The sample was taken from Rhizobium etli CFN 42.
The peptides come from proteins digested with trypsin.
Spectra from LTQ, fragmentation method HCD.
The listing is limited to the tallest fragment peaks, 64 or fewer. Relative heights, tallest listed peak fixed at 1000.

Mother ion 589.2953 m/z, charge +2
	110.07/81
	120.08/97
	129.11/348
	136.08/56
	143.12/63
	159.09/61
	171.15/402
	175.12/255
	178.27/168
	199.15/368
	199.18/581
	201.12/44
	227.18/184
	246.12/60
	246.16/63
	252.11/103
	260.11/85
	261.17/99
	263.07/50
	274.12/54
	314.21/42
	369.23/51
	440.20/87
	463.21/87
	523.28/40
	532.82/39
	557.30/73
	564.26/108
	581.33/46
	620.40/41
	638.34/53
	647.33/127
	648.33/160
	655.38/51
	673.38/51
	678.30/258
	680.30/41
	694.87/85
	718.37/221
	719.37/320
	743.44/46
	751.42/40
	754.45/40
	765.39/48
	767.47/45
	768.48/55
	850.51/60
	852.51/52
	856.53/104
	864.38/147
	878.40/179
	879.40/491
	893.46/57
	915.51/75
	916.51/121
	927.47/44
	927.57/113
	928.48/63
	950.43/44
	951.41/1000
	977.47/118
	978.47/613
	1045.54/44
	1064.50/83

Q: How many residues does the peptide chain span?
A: Length: 10 residues.

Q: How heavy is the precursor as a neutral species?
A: 1176.576 Da, which is the difference m/z − 1.00728 multiplied by 2.

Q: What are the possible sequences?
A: IISWNTGAC[Carbamidomethyl]R [confident, 99%]

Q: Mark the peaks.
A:
mz,ion
159.09,imm W
175.12,y1+
199.18,a2+
227.18,b2+
274.12,y5-NH3++
314.21,b3+
463.21,y4+
564.26,y5+
678.30,y6+
864.38,y7+
951.41,y8+
1064.50,y9+